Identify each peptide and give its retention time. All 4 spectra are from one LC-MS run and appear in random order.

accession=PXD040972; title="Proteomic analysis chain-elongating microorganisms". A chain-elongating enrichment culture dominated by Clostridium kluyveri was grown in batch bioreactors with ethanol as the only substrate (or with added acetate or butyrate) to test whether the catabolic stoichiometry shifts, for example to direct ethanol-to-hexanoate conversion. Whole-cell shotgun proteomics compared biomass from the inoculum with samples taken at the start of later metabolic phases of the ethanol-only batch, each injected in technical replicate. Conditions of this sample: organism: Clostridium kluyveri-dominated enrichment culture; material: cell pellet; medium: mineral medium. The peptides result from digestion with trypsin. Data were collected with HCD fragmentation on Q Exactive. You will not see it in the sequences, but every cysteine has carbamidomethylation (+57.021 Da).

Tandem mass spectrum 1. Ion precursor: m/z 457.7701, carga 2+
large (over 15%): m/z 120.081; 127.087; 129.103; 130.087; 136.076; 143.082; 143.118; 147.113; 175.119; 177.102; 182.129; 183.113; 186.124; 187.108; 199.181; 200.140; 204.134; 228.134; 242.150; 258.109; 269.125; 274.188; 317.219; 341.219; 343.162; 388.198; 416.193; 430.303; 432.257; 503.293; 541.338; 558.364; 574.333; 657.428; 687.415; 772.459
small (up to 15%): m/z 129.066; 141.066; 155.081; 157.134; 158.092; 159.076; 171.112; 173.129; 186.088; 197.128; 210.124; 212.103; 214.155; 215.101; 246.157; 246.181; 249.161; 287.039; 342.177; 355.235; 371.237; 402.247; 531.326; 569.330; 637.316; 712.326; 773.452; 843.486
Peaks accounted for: 147.113 = y1+ +K, 204.134 = y2+ +G, 317.219 = y3+ +I, 430.303 = y4+ +L, 558.364 = y5+ +Q, 657.428 = y6+ +V, 772.459 = y7+ +N[Deamidated], 143.082 = b2+ +AA, 258.109 = b3+ +N[Deamidated], 129.103 = y1-H2O+, 130.087 = y1-NH3+, 186.124 = y2-H2O+, 187.108 = y2-NH3+, 541.338 = y5-NH3+, 341.219 = VQL internal, 343.162 = N[Deamidated]VQ internal, 355.235 = QLI internal
Top candidate: AAN[Deamidated]VQLIGK, high, 99%
tR = 31.4 min

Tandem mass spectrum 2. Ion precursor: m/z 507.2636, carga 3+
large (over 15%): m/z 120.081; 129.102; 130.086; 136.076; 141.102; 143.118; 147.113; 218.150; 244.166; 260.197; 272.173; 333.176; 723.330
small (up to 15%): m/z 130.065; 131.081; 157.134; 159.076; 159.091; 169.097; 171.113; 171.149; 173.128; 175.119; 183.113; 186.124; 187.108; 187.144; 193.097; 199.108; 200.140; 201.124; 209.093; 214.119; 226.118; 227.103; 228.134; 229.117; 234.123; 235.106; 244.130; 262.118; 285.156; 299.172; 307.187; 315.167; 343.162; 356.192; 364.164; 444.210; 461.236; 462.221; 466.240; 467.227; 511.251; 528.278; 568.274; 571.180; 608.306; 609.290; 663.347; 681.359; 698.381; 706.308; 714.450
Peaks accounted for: 147.113 = y1+ +K, 218.150 = y2+ +A, 333.176 = y3+ +N[Deamidated], 462.221 = y4+ +E, 609.290 = y5+ +F, 723.330 = y6+ +N, 186.124 = b2+ +GK, 528.278 = b5+ +LDN, 698.381 = b7+ +LG, 129.102 = y1-H2O+, 130.086 = y1-NH3+, 200.140 = y2-H2O+, 201.124 = y2-NH3+, 315.167 = y3-H2O+, 444.210 = y4-H2O+, 706.308 = y6-NH3+, 169.097 = b2-NH3+, 141.102 = b3-H2O++, 199.108 = b4-NH3++, 511.251 = b5-NH3+, 681.359 = b7-NH3+, 285.156 = NLG internal, 343.162 = LDN internal, 120.081 = immonium F
Top candidate: GKLDNLGVNFEN[Deamidated]AK, high, 98%
tR = 62.0 min

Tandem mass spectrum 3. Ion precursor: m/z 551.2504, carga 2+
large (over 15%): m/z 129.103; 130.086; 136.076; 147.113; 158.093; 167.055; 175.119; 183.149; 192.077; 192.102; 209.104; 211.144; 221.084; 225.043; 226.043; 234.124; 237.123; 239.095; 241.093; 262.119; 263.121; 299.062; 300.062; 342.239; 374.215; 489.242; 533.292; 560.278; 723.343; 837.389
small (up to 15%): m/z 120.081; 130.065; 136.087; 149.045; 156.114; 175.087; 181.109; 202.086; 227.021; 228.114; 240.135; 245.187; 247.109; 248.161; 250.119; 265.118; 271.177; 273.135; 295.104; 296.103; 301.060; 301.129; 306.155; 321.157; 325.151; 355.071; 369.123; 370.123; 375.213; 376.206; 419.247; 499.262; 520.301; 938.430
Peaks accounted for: 175.119 = y1+ +R, 374.215 = y3+ +QA, 489.242 = y4+ +N[Deamidated], 560.278 = y5+ +A, 723.343 = y6+ +Y, 837.389 = y7+ +N, 938.430 = y8+ +T, 265.118 = b2+ +YT, 158.093 = y1-NH3+, 247.109 = b2-H2O+, 237.123 = a2+, 136.076 = immonium Y
Top candidate: YTNYAN[Deamidated]QAR, high, 98%
tR = 14.7 min

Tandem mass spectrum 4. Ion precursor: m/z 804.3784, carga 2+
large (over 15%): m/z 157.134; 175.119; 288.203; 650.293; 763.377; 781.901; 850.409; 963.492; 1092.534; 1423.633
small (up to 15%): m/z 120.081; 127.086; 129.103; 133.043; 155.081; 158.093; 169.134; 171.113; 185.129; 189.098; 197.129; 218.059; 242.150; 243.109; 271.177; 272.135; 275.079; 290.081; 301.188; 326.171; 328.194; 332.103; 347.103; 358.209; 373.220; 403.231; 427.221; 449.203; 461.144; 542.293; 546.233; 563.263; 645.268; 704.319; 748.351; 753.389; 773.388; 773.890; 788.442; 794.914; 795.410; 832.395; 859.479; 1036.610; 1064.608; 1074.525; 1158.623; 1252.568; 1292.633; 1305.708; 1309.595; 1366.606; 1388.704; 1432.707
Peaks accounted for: 175.119 = y1+ +R, 288.203 = y2+ +I, 403.231 = y3+ +D, 563.263 = y4+ +C, 650.293 = y5+ +S, 763.377 = y6+ +L, 850.409 = y7+ +S, 963.492 = y8+ +L, 1092.534 = y9+ +E, 1252.568 = y10+ +C, 1309.595 = y11+ +G, 1366.606 = y12+ +G, 1423.633 = y13+ +G, 185.129 = b2+ +AL, 242.150 = b3+ +G, 645.268 = b7+, 158.093 = y1-NH3+, 271.177 = y2-NH3+, 546.233 = y4-NH3+, 832.395 = y7-H2O+, 1074.525 = y9-H2O+, 157.134 = a2+, 171.113 = LG internal, 218.059 = GC internal, 275.079 = GGC internal, 290.081 = CE internal, 332.103 = GGGC internal, 347.103 = GCE internal, 133.043 = immonium C(cam)
Top candidate: ALGGGCELSLSCDIR, high, 99%
tR = 76.3 min